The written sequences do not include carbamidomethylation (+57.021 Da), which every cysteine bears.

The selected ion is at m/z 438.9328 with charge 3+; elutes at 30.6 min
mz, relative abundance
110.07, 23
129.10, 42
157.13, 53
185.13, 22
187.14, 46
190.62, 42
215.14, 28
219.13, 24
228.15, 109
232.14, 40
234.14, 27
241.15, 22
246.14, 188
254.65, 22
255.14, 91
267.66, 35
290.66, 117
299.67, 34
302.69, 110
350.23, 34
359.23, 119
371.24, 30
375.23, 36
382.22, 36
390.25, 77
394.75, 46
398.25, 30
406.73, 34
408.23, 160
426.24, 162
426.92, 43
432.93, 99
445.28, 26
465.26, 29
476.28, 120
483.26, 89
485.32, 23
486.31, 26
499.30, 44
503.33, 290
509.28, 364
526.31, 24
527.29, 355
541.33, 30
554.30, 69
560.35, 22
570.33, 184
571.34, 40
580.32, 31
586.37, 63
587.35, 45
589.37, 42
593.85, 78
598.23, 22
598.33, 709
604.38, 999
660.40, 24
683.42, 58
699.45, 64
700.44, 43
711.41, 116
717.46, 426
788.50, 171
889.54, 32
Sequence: RAPTTALTLRSK
Certainty: confident
Chemical formula: C56H103N19O17 | Monoisotopic mass: 1313.7779 Da | Share of listed intensity explained: 83% | Bonds covered: 8 of 11 | Protein: SH3 and multiple ankyrin repeat domains protein 2 (SHANK2, Q9UPX8) | Taxon: Homo sapiens
Explained peaks:
mz,ion
604.38,y5
598.33,b6
717.46,y6
509.28,b5-H2O
527.29,b5
503.33,y4
570.33,a6
788.50,y7
426.24,b4
408.23,b4-H2O
359.23,y6++
290.66,b6-H2O++
711.41,b7
302.69,y5++
228.15,b2
432.93,precursor-H2O+++
255.14,b5-H2O++
390.25,y3
699.45,y6-H2O
586.37,y5-H2O
683.42,a7
157.13,internal-AL-CO
187.14,internal-LT-CO
394.75,y7++
587.35,y5-NH3
499.30,a5
129.10,y1-H2O
406.73,b8++
299.67,b6++
350.23,y6-H2O++
889.54,y8
580.32,b6-H2O
398.25,a4
541.33,b10++
371.24,internal-TLR
215.14,internal-LT
234.14,y2
486.31,y4-NH3
445.28,y8++
485.32,y4-H2O
185.13,internal-AL

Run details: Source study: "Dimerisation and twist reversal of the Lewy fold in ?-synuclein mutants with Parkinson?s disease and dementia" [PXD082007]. The sample comes from Homo sapiens. Sample details: material: brain; extract: sarkosyl-insoluble fraction; clinical group: Parkinson's disease; method: label-free LC-MS/MS, Q Exactive Plus. Digestion protease: trypsin. Fragmentation was carried out by HCD.